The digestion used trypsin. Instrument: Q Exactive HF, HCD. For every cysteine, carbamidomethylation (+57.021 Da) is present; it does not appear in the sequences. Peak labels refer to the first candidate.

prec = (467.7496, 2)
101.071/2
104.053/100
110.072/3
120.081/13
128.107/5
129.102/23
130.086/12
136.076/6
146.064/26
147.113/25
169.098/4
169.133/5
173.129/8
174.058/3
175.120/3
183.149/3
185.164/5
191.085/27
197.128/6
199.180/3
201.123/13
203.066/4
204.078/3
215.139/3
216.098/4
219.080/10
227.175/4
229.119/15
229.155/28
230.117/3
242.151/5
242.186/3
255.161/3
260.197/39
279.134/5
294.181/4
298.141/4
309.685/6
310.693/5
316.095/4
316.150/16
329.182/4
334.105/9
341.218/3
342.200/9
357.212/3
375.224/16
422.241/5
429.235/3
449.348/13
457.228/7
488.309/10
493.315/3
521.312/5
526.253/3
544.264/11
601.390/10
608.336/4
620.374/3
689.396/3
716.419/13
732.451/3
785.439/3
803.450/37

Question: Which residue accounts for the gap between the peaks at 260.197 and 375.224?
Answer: The residue matching the gap of 115.027 is aspartate (D), residue mass 115.027.

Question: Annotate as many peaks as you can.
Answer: 147.113 y1+, 260.197 y2+, 375.224 y3+, 488.309 y4+, 601.390 y5+, 716.419 y6+, 803.450 y7+, 219.080 b2+, 334.105 b3+, 129.102 y1-H2O+, 130.086 y1-NH3+, 242.186 y2-H2O+, 357.212 y3-H2O+, 785.439 y7-H2O+, 316.095 b3-H2O+, 191.085 a2+, 199.180 int. LL-CO, 201.123 int. DL-CO, 203.066 int. SD, 227.175 int. LL, 229.119 int. DL, 298.141 int. SDL-H2O, 316.150 int. SDL, 342.200 int. DLL, 429.235 int. SDLL, 457.228 int. DLLD, 104.053 immonium M

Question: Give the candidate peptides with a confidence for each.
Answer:
1) MSDLLDLK: 99%

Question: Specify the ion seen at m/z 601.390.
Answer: What appears at m/z 601.390 is y5+, namely the last 5 residues (LLDLK), charge 1+.

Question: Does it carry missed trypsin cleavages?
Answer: None present.

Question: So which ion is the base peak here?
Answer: Ion: immonium M. m/z: 104.053. Corresponds to the immonium ion of methionine.

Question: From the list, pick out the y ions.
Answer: y1, y2, y3, y4, y5, y6 and y7.